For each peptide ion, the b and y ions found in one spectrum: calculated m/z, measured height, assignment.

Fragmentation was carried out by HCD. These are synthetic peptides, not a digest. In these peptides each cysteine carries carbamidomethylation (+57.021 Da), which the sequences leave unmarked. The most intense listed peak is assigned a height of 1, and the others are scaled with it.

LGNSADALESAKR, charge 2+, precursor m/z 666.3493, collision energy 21
889.474   1.000 <y8>
581.297   0.870 <y11^2>
774.447   0.698 <y7>
609.807   0.614 <y12^2>
590.326   0.470 <y5>
703.410   0.452 <y6>
960.511   0.448 <y9>
558.252   0.443 <b6>
461.283   0.416 <y4>
1047.543   0.266 <y10>
175.119   0.252 <y1>
372.188   0.246 <b4>
524.275   0.189 <y10^2>
285.156   0.162 <b3>
443.225   0.159 <b5>
1157.580   0.158 <b12>
629.289   0.139 <b7>
871.416   0.136 <b9>
303.214   0.116 <y2>
374.251   0.110 <y3>

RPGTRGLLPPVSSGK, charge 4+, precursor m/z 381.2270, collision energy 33
426.264   1.000 <b8^2>
369.722   0.184 <b7^2>
378.198   0.181 <y4>
147.113   0.111 <y1>
204.134   0.087 <y2>
574.320   0.080 <y6>
291.166   0.059 <y3>
477.267   0.056 <y5>
313.180   0.023 <b6^2>
474.791   0.019 <b9^2>
738.437   0.012 <b7>
523.317   0.011 <b10^2>
287.663   0.009 <y6^2>

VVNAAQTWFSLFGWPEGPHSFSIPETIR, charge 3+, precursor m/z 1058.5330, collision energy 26
783.899   1.000 <y14^2>
1152.576   0.532 <y20^2>
615.346   0.531 <y5>
1079.042   0.423 <y19^2>
978.984   0.401 <y17^2>
1245.616   0.361 <y21^2>
1566.791   0.345 <y14>
905.450   0.342 <y16^2>
1296.140   0.328 <y22^2>
313.187   0.319 <b3>
455.261   0.281 <b5>
1049.563   0.260 <y9>
384.224   0.235 <b4>
1360.169   0.119 <y23^2>
684.367   0.111 <b7>
199.144   0.102 <b2>
583.320   0.101 <b6>
1035.526   0.088 <y18^2>
175.119   0.078 <y1>

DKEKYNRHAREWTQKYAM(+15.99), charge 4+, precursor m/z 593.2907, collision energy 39
166.053   1.000 <y1>
709.678   0.551 <y16^3>
237.090   0.451 <y2>
666.664   0.286 <y15^3>
921.953   0.239 <b14^2>
244.129   0.188 <b2>
657.670   0.176 <b15^3>
614.971   0.139 <b14^3>
373.172   0.122 <b3>
572.285   0.120 <b13^3>
536.270   0.108 <b8^2>
623.965   0.104 <y14^3>
718.841   0.098 <y11^2>
986.001   0.094 <b15^2>
735.703   0.086 <b17^3>
712.024   0.073 <b16^3>
400.154   0.072 <y3>
467.741   0.052 <b7^2>

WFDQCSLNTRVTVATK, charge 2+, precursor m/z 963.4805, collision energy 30
796.907   1.000 <y14^2>
739.393   0.980 <y13^2>
319.198   0.647 <y3>
248.160   0.639 <y2>
1349.721   0.593 <y12>
1592.806   0.514 <y14>
1189.690   0.485 <y11>
1678.801   0.242 <b14>
147.113   0.224 <y1>
870.441   0.209 <y15^2>
334.155   0.202 <b2>
989.574   0.198 <y9>
418.266   0.190 <y4>
519.314   0.187 <y5>
890.428   0.158 <b15^2>
804.385   0.145 <b13^2>
754.851   0.127 <b12^2>

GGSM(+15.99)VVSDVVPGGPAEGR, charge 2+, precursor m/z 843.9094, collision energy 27
740.369   1.000 <y8>
1140.564   0.359 <y12>
839.437   0.234 <y9>
1239.633   0.177 <y13>
848.382   0.174 <b9>
448.186   0.151 <b5>
547.254   0.138 <b6>
947.450   0.123 <b10>
1053.532   0.109 <y11>
938.505   0.088 <y10>
749.313   0.064 <b8>
349.118   0.053 <b4>
1338.701   0.049 <y14>
643.316   0.040 <y7>
232.140   0.038 <y2>
634.286   0.032 <b7>
175.119   0.025 <y1>

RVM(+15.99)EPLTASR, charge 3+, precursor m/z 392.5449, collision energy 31
532.255   1.000 <b4>
434.236   0.955 <y4>
175.119   0.499 <y1>
403.212   0.327 <b3>
333.188   0.267 <y3>
629.308   0.163 <b5>
262.151   0.159 <y2>
547.320   0.150 <y5>
256.177   0.108 <b2>
202.110   0.090 <b3^2>
644.373   0.080 <y6>
742.392   0.067 <b6>
266.631   0.039 <b4^2>
315.157   0.037 <b5^2>
217.622   0.022 <y4^2>

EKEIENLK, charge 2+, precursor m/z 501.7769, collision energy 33
745.409   1.000 <y6>
147.113   0.971 <y1>
503.282   0.551 <y4>
616.366   0.546 <y5>
437.256   0.328 <y7^2>
374.240   0.260 <y3>
260.197   0.225 <y2>
387.187   0.166 <b3>
258.145   0.128 <b2>
372.182   0.046 <b6^2>
500.271   0.037 <b4>
308.687   0.024 <y5^2>

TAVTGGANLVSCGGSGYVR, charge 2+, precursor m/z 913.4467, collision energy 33
942.410   1.000 <y9>
1041.478   0.617 <y10>
175.119   0.354 <y1>
1554.733   0.319 <y16>
173.092   0.311 <b2>
1154.562   0.293 <y11>
1339.642   0.275 <y13>
1268.605   0.266 <y12>
695.347   0.253 <y7>
1453.685   0.246 <y15>
855.378   0.138 <y8>
1396.664   0.132 <y14>
272.160   0.103 <b3>

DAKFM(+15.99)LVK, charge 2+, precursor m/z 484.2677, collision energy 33
147.113   1.000 <y1>
653.369   0.721 <y5>
391.236   0.467 <y6^2>
426.754   0.441 <y7^2>
609.270   0.345 <b5>
246.181   0.319 <y2>
722.354   0.305 <b6>
781.464   0.172 <y6>
305.139   0.161 <b5^2>
187.071   0.154 <b2>
462.235   0.151 <b4>
506.301   0.136 <y4>
359.265   0.078 <y3>
821.423   0.075 <b7>
315.166   0.071 <b3>
361.681   0.026 <b6^2>
852.501   0.016 <y7>

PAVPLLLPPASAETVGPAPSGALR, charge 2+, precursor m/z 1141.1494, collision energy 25
1577.828   1.000 <y17>
704.471   0.803 <b7>
789.418   0.331 <y17^2>
591.386   0.326 <b6>
1007.570   0.187 <y21^2>
1690.912   0.095 <y18>
268.166   0.089 <b3>
825.458   0.077 <y9>
478.302   0.064 <b5>
1480.775   0.062 <y16>
169.097   0.057 <b2>
801.523   0.033 <b8>
365.218   0.026 <b4>
969.613   0.021 <b10>
768.436   0.019 <y8>
1025.574   0.019 <y11>
1057.104   0.018 <y22^2>
600.346   0.017 <y6>
845.960   0.016 <y18^2>
175.119   0.016 <y1>

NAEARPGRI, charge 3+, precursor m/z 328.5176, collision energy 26
335.211   1.000 <y6^2>
399.733   0.542 <y7^2>
435.251   0.386 <y8^2>
442.277   0.272 <y4>
221.642   0.114 <y4^2>
299.693   0.097 <y5^2>
186.087   0.044 <b2>
345.224   0.036 <y3>

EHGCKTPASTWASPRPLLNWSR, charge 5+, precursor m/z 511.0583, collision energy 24
648.862   1.000 <y11^2>
569.828   0.894 <y9^2>
613.344   0.831 <y10^2>
626.309   0.408 <b17^3>
448.230   0.375 <y3>
562.273   0.342 <y4>
535.240   0.277 <b10^2>
262.151   0.218 <y2>
663.798   0.179 <b12^2>
628.280   0.145 <b11^2>
664.004   0.137 <b18^3>
267.109   0.110 <b2>
741.902   0.096 <y12^2>
419.189   0.075 <b11^3>
281.640   0.056 <y4^2>
484.716   0.049 <b9^2>
702.018   0.048 <b19^3>
224.619   0.045 <y3^2>
357.155   0.043 <b6^2>
357.163   0.043 <b10^3>
938.960   0.038 <b17^2>
175.119   0.037 <y1>
612.256   0.031 <b5>

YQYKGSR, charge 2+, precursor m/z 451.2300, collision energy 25
610.331   1.000 <y5>
292.129   0.471 <b2>
447.267   0.218 <y4>
319.172   0.174 <y3>
369.698   0.164 <y6^2>
175.119   0.070 <y1>
738.389   0.066 <y6>
455.193   0.065 <b3>
305.669   0.056 <y5^2>
262.151   0.017 <y2>